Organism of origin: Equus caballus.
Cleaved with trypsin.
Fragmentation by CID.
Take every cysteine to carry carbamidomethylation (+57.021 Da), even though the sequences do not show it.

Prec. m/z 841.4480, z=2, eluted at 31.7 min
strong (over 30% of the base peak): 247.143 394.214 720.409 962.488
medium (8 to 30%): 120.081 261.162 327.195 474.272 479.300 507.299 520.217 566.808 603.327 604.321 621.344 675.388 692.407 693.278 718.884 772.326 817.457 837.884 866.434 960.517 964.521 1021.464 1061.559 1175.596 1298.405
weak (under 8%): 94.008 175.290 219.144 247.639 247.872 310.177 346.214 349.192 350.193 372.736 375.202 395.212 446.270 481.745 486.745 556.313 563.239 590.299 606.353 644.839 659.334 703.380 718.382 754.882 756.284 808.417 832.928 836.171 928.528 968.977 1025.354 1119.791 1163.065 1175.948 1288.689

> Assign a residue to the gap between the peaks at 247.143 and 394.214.
The step is 147.071; phenylalanine (F) has residue mass 147.068 and matches it.

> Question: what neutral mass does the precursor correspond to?
1680.881 Da, i.e. (m/z − 1.00728) × 2.

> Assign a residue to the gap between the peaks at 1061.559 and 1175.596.
Difference 114.037, in line with asparagine (N) (residue mass 114.043).

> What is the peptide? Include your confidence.
VFFLNVPFDSVLER
Reliability: 99%

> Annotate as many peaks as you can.
immonium F (120.081), b2 (247.143), internal FLN (375.202), b3 (394.214), internal FLNV (474.272), a4 (479.300), y8++ (481.745), b4 (507.299), b5-H2O (603.327), b5-NH3 (604.321), b5 (621.344), y11++ (644.839), internal PFDSVL (659.334), a6 (692.407), b6-NH3 (703.380), y6 (718.382), b6 (720.409), b7 (817.457), prec-NH3++ (832.928), y8 (962.488), b8 (964.521), y9 (1061.559), y10 (1175.596), y11 (1288.689)